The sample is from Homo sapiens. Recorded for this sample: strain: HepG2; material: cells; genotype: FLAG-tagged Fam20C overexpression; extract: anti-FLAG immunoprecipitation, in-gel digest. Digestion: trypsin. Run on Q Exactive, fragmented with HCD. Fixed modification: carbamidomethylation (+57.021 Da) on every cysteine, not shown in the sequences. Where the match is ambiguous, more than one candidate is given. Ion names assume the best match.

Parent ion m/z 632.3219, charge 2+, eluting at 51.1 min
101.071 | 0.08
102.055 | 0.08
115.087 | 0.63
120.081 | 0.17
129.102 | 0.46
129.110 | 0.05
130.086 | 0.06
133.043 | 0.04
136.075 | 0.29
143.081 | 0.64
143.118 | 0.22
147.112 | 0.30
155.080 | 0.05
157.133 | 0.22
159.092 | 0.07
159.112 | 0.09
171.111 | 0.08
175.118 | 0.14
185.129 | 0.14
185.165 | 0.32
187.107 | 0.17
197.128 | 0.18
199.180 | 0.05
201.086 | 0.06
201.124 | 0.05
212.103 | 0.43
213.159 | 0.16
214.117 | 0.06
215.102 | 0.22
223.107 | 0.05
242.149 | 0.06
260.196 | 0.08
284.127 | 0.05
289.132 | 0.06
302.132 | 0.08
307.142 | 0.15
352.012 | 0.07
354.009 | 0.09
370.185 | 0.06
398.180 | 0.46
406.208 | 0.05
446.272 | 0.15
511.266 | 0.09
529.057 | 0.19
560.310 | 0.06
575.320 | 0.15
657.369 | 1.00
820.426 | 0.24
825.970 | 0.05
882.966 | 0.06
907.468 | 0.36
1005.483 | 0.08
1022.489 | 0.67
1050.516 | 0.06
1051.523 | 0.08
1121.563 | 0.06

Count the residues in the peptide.
Residue count: 11.

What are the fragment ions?
147.112 -> y1, 260.196 -> y2, 446.272 -> y3, 560.310 -> y4, 657.369 -> y5, 820.426 -> y6, 907.468 -> y7, 1022.489 -> y8, 1121.563 -> y9, 143.081 -> b2, 242.149 -> b3, 129.102 -> y1-H2O, 130.086 -> y1-NH3, 115.087 -> a2, 143.118 -> int. AV-CO, 171.111 -> int. AV, 187.107 -> int. VD-CO, 212.103 -> int. PN, 215.102 -> int. VD, 302.132 -> int. VDS, 398.180 -> int. PNW, 511.266 -> int. PNWL, 136.075 -> imm. Y, 159.092 -> imm. W

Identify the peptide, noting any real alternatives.
AAVDSYPNWLK
Confidence in the match: 0.99